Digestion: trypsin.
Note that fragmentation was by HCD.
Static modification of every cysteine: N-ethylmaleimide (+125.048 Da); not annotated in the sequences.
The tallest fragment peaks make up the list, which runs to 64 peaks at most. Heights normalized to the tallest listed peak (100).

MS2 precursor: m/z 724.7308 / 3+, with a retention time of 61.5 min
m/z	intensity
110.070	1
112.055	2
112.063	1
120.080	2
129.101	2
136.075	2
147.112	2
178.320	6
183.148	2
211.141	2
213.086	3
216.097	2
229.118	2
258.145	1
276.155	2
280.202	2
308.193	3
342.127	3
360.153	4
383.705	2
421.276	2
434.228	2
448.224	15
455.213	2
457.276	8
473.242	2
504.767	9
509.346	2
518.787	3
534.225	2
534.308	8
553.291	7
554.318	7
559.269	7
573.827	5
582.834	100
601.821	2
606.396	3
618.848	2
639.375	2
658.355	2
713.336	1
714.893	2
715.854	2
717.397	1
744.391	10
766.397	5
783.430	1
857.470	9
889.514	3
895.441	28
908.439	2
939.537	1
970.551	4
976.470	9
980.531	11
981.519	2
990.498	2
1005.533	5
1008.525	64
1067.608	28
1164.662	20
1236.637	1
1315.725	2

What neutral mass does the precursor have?
By the relation M = (m/z − 1.00728) × 3, M is 2171.171 Da.

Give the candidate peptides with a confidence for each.
RHFLPDELPPIIGKPGEEK
Estimated confidence: near certain, 99%

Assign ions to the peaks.
110.070 [imm H]; 120.080 [imm F]; 129.101 [y1-18]; 147.112 [y1]; 213.086 [int. PD]; 258.145 [y2-18]; 276.155 [y2]; 342.127 [int. PDE]; 383.705 [b6^2]; 448.224 [b7^2]; 455.213 [int. LPDE]; 473.242 [int. FLPD]; 504.767 [b8^2]; 509.346 [int. PIIGK]; 534.308 [y10^2]; 553.291 [b9^2]; 554.318 [b4]; 559.269 [y5]; 573.827 [y11-18^2]; 582.834 [y11^2]; 601.821 [b10^2]; 606.396 [int. PPIIGK]; 639.375 [y12^2]; 658.355 [b11^2]; 744.391 [y7]; 766.397 [b6]; 857.470 [y8]; 895.441 [b7]; 970.551 [y9]; 980.531 [a8]; 1008.525 [b8]; 1067.608 [y10]; 1164.662 [y11]; 1315.725 [b11]